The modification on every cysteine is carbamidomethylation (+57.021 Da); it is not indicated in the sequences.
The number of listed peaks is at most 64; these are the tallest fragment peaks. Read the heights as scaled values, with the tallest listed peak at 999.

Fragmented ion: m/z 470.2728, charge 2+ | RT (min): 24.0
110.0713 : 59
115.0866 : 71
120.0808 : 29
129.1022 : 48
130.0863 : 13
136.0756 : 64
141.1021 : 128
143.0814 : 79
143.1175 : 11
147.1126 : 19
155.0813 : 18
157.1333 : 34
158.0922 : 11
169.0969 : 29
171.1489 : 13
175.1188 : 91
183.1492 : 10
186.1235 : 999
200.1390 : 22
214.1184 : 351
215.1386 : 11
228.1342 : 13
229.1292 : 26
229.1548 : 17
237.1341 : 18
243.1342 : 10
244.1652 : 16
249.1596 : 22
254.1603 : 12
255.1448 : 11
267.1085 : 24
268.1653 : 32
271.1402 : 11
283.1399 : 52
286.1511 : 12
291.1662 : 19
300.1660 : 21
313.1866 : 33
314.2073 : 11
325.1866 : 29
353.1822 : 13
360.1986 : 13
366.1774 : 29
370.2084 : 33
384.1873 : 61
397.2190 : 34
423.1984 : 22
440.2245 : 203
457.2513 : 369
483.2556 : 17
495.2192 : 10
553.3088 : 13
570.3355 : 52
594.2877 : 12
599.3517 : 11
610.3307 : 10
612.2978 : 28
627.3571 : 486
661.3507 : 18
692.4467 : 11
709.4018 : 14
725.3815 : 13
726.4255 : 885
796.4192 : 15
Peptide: [Carbamyl]-GIVGLPGQR (good, 95%)
PTMs: carbamylation on the N-terminus; Elemental formula: C40H70N14O12; Calculated monoisotopic mass: 938.5298 Da; Precursor mass error: +1.4 ppm; Intensity explained: 77%; Backbone bonds with an ion: 6 of 8; Stretches of unproven order: G1-I2, G7-Q8
Annotation: 175.12 (y1), 360.20 (y3), 457.25 (y4), 229.13 (y4++), 570.34 (y5), 627.36 (y6), 726.43 (y7), 214.12 (b2), 313.19 (b3), 370.21 (b4), 158.09 (y1-NH3), 286.15 (y2-NH3), 440.22 (y4-NH3), 553.31 (y5-NH3), 610.33 (y6-NH3), 709.40 (y7-NH3), 186.12 (a2), 155.08 (int PG), 268.17 (int GLP), 283.14 (int PGQ), 325.19 (int GLPG)

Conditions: The sample was taken from Homo sapiens. Recorded for this sample: clinical group: histologically normal; time: adult; material: lung; extract: basic reversed-phase peptide fractionation; method: basic reversed-phase fractionation, LTQ Orbitrap Velos; fraction: 09. Digest: trypsin. Method used for fragmentation: HCD.